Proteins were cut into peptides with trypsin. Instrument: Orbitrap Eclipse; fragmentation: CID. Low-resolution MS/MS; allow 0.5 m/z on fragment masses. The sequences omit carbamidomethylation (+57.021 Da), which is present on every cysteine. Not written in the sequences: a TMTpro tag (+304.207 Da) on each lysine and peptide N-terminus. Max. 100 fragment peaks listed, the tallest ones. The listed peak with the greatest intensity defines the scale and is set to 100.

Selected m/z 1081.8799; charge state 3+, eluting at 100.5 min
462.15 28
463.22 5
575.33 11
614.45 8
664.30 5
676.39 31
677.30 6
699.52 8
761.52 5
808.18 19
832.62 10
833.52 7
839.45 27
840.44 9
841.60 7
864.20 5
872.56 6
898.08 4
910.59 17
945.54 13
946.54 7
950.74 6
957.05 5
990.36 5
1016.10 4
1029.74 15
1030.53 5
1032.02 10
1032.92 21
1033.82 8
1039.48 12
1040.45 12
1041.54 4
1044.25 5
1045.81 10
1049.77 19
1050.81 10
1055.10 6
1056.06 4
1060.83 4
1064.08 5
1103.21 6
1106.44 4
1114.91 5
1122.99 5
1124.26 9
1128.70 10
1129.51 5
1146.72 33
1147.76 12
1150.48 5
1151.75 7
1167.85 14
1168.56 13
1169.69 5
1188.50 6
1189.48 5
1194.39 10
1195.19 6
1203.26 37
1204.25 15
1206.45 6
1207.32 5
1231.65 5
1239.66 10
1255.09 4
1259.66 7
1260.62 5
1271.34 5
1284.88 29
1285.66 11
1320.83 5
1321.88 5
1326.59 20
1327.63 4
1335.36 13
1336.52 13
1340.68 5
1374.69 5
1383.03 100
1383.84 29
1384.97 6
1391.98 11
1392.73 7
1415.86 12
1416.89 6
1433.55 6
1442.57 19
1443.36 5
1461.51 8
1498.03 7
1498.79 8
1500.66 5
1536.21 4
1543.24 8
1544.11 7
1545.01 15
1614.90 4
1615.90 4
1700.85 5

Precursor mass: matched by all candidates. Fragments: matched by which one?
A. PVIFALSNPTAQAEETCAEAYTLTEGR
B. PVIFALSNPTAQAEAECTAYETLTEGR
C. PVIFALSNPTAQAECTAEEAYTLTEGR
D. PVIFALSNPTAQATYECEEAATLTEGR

Answer: C

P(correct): 0.99
Ion assignments:
  462.15 y(4)
  463.22 y(4) iso1
  575.33 y(5)
  614.45 b(3)
  676.39 y(6)
  677.30 y(6) iso1
  761.52 b(4)
  808.18 b(13)++
  832.62 b(5)
  839.45 y(7)
  840.44 y(7) iso1
  872.56 b(14)++
  910.59 y(8)
  945.54 b(6)
  946.54 b(6) iso1
  1029.74 b(17)-H2O++
  1039.48 y(9)
  1040.45 y(19)-H2O++
  1049.77 y(19)++
  1103.21 b(18)++
  1106.44 y(20)++
  1128.70 b(8)-H2O
  1129.51 b(8)-H2O iso1
  1146.72 b(8)
  1147.76 b(8) iso1
  1167.85 b(19)++
  1168.56 y(10)
  1169.69 y(10) iso1
  1194.39 b(20)-H2O++
  1203.26 b(20)++
  1239.66 y(11)
  1284.88 b(21)++
  1335.36 b(22)++
  1340.68 y(12)
  1383.03 b(23)-H2O++
  1391.98 b(23)++
  1415.86 b(11)
  1416.89 b(11) iso1
  1442.57 b(24)++
  1500.66 y(13)
  1614.90 b(13)
  1615.90 b(13) iso1
  1700.85 y(15)